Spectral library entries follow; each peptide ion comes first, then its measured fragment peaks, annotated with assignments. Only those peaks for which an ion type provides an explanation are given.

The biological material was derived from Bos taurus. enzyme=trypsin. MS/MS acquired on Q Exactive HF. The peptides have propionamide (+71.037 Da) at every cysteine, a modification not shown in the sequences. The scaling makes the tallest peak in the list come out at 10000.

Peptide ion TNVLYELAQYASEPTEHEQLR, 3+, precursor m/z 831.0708
	175.1195 2410 <y1>
	200.1025 1026 <internal-AQ>
	216.0977 10000 <b2>
	231.0971 2673 <internal-TE>
	293.1106 1087 <internal-YE>
	315.1663 7360 <b3>
	406.1946 1218 <internal-LYE>
	428.2476 1043 <b4>
	505.2527 1316 <y8++>
	545.3009 1120 <y4>
	682.3525 1406 <y5>
	730.3415 1088 <y12++>
	886.4449 1828 <y15++>
	950.9434 1425 <y16++>
	1009.5048 7030 <y8>
	1032.4865 2049 <y17++>
	1089.0184 1249 <y18++>
	1138.5491 1895 <y9>
	1225.5753 4011 <y10>
	1296.6252 3351 <y11>
	1459.6831 3347 <y12>
Confidence: 99%